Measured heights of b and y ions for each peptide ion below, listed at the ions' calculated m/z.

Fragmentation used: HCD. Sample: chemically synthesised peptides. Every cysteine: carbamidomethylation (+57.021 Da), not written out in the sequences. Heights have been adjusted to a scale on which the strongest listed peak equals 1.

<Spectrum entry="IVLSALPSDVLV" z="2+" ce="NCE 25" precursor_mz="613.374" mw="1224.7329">
<mz_array>995.577 629.350 597.397 231.170 896.509 484.313 213.160 118.086 326.244 742.435 1108.661 1013.588 413.276 900.504 330.239 781.482</mz_array>
<intensity_array>1.000 0.985 0.829 0.822 0.800 0.630 0.511 0.258 0.130 0.116 0.098 0.058 0.038 0.026 0.024 0.013</intensity_array>
<ann>"b10" "y6" "b6" "y2" "b9" "b5" "b2" "y1" "b3" "y7" "b11" "y10" "b4" "y9" "y3" "b8"</ann>
</Spectrum>

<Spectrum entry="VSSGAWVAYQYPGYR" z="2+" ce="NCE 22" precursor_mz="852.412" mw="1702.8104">
<mz_array>1017.479 492.257 946.442 1116.547 655.320 687.336 687.346 588.278 1302.627 783.378 758.383 1212.568 402.198 1049.505 759.362 921.446 651.817 175.119 802.878 1373.664 395.204 1430.685 1517.717 1529.706 187.108 331.161 715.846 338.182 1309.621 1366.643 1604.749 274.140</mz_array>
<intensity_array>1.000 0.590 0.529 0.487 0.396 0.344 0.344 0.334 0.304 0.264 0.196 0.185 0.172 0.148 0.131 0.103 0.076 0.044 0.043 0.037 0.034 0.027 0.022 0.022 0.018 0.018 0.016 0.008 0.008 0.005 0.005 0.005</intensity_array>
<ann>"y8" "y4" "y7" "y9" "y5" "y11^2+" "b7" "b6" "y10" "y6" "b8" "b11" "b5" "b10" "y13^2+" "b9" "y10^2+" "y1" "y14^2+" "y11" "y3" "y12" "y13" "b14" "b2" "b4" "y12^2+" "y2" "b12" "b13" "y14" "b3"</ann>
</Spectrum>

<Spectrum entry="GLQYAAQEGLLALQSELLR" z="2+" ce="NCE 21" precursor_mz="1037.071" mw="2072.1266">
<mz_array>929.541 858.504 1212.731 1042.625 745.420 861.410 533.272 1144.600 617.362 604.309 1031.516 1341.774 1215.637 299.171 175.119 732.367 1540.869 1469.832 1328.721 288.203 401.287 462.235 530.330 952.018 918.432 1155.710 887.989 1611.906 1456.779 171.113 1774.970 1899.022 1543.812 1672.854 1785.938 770.938 806.457 735.420</mz_array>
<intensity_array>1.000 0.668 0.582 0.560 0.534 0.483 0.444 0.435 0.433 0.430 0.385 0.289 0.276 0.260 0.252 0.249 0.248 0.227 0.172 0.167 0.165 0.158 0.132 0.128 0.115 0.114 0.114 0.109 0.086 0.037 0.036 0.034 0.025 0.023 0.020 0.014 0.011 0.009</intensity_array>
<ann>"y8" "y7" "y11" "y9" "y6" "b8" "b5" "b11" "y5" "b6" "b10" "y12" "b12" "b3" "y1" "b7" "y14" "y13" "b13" "y2" "y3" "b4" "y4" "y17^2+" "b9" "y10" "y16^2+" "y15" "b14" "b2" "y16" "b18" "b15" "b16" "b17" "y14^2+" "y15^2+" "y13^2+"</ann>
</Spectrum>

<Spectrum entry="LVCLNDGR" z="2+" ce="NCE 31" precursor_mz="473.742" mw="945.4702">
<mz_array>734.325 574.294 367.666 461.210 213.160 833.393 232.140 175.119 373.190 417.200 600.317 347.167</mz_array>
<intensity_array>1.000 0.306 0.199 0.193 0.167 0.161 0.154 0.135 0.089 0.074 0.046 0.031</intensity_array>
<ann>"y6" "y5" "y6^2+" "y4" "b2" "y7" "y2" "y1" "b3" "y7^2+" "b5" "y3"</ann>
</Spectrum>

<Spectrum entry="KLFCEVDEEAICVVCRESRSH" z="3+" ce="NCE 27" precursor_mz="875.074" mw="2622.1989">
<mz_array>1191.517 1117.983 866.399 923.912 973.446 156.077 1037.968 1248.059 801.877 389.255 737.356 242.186 777.396 486.242 678.328 892.423 846.902 701.838 549.285</mz_array>
<intensity_array>1.000 0.679 0.666 0.573 0.480 0.462 0.419 0.363 0.162 0.155 0.132 0.120 0.104 0.102 0.090 0.083 0.060 0.046 0.046</intensity_array>
<ann>"y19^2+" "y18^2+" "y14^2+" "y15^2+" "y16^2+" "y1" "y17^2+" "y20^2+" "y13^2+" "b3" "y12^2+" "b2" "b6" "y4" "b5" "b7" "b14^2+" "y11^2+" "b4"</ann>
</Spectrum>